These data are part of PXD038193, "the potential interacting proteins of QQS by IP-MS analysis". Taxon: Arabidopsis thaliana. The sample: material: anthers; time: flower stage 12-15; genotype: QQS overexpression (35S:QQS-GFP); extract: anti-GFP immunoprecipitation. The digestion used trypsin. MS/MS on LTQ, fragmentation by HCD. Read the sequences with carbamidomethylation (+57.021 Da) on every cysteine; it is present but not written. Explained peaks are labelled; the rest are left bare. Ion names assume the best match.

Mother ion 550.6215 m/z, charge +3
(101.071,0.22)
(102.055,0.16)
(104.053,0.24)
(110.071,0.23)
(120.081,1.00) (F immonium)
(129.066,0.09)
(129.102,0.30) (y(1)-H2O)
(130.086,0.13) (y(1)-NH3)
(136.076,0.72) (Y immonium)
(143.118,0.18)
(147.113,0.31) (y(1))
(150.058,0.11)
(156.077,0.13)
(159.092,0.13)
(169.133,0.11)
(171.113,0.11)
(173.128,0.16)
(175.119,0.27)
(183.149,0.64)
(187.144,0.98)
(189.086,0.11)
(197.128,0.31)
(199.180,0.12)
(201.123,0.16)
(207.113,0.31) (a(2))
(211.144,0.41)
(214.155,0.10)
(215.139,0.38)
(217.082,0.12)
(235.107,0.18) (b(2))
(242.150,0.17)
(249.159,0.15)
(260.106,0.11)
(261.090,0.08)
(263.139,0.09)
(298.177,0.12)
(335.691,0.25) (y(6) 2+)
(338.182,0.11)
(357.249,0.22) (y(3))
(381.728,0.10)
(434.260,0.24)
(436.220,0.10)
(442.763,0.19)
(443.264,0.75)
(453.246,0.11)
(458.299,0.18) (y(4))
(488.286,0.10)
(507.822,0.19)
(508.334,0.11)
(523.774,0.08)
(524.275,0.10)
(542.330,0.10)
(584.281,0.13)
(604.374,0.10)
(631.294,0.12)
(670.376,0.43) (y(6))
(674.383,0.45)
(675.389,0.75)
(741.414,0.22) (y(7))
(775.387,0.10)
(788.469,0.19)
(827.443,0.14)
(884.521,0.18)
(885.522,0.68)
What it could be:
  YAVNGASFVAPDTPLK	90%
Share of listed intensity explained: 27%; Cleavages seen: 6 of 15; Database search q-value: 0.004; Neutral mass: 1648.843 Da; Order taken from the database: Y1-A2, V3-V9, P11-D12, P14-L15